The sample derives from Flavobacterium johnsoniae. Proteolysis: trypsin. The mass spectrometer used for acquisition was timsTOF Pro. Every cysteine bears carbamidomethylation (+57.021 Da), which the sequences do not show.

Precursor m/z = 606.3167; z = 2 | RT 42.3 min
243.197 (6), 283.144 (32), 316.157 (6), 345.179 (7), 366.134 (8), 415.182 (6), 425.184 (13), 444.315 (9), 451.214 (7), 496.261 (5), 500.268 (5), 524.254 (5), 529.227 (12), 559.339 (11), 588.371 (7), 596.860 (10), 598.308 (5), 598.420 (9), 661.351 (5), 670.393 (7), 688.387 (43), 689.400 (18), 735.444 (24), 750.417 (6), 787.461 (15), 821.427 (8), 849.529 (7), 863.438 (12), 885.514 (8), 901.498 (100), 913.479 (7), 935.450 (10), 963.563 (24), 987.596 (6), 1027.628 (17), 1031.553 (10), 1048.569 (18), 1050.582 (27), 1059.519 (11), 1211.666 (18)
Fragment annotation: 283.144 a2; 415.182 internal VEDA; 425.184 b3; 444.315 y4; 524.254 b4; 559.339 y5; 688.387 y6; 787.461 y7; 901.498 y8; 1031.553 y9-17; 1048.569 y9
Putative peptide: YFNVEDALIK
Reliability: 0.99
Molecular formula: C57H86N12O17
Calculated mass: 1210.6234 Da
Intensity explained: 46%
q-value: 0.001
Measured neutral mass: 1210.619 Da
Order not shown by the fragments: A7-K10